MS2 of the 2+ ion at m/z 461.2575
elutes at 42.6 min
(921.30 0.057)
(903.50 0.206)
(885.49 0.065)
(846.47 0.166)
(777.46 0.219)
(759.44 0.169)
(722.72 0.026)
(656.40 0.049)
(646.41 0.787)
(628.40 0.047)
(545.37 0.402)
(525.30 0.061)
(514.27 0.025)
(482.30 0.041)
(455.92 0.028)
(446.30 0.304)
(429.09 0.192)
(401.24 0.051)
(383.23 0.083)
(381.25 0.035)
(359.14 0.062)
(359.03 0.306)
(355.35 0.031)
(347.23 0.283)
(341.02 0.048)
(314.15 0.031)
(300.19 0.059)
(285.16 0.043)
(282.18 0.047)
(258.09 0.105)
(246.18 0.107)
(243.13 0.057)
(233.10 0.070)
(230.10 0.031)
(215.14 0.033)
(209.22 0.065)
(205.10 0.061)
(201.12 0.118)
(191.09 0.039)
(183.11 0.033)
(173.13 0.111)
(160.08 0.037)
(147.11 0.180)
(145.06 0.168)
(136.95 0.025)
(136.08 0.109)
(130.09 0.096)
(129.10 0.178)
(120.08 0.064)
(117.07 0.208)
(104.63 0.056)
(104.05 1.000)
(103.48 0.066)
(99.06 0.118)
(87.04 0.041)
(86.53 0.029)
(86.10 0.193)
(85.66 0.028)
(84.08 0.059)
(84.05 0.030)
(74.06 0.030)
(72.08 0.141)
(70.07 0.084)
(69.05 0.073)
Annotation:
y_1 +K	147.11
y_2 +V	246.18
y_3 +T	347.23
y_4 +V	446.30
y_5 +V	545.37
y_6 +T	646.41
y_7 +M	777.46
b_2 +GS	145.06
y_1-18	129.10
y_1-17	130.09
y_4-17(2+)	215.14
y_6-18	628.40
y_7-18	759.44
y_8-18	846.47
b_3-18	258.09
b_4-18	359.14
a_2	117.07
int TV-28	173.13
int TV-18	183.11
int TV	201.12
int MT-28	205.10
int MT	233.10
int TVV-18	282.18
int TVV	300.19
int TVVT	401.24
imm V	72.08
imm T	74.06
imm K-17	84.08
imm M	104.05
Call: GSMTVVTVK (confident, 99%)
Mods: none
Elemental formula: C39H72N10O13S
Precursor error: +0.4 ppm
Intensity explained: 68%
Cleavages seen: 7 of 8
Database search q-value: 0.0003
Organism: Homo sapiens
Precursor neutral mass: 920.500 Da
Order not fixed by the main ion series: G1-S2

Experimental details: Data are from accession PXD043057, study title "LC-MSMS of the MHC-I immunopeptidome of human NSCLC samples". Source organism: Homo sapiens. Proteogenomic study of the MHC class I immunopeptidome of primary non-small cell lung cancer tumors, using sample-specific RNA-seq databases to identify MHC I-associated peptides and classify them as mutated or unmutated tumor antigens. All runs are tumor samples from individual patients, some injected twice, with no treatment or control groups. Experimental condition: material: lung tumor tissue; clinical group: non-small cell lung carcinoma; extract: MHC class I immunoprecipitation (W6/32), eluted peptides. The experiment did not involve protease digestion of the sample. Measured on orbitrap.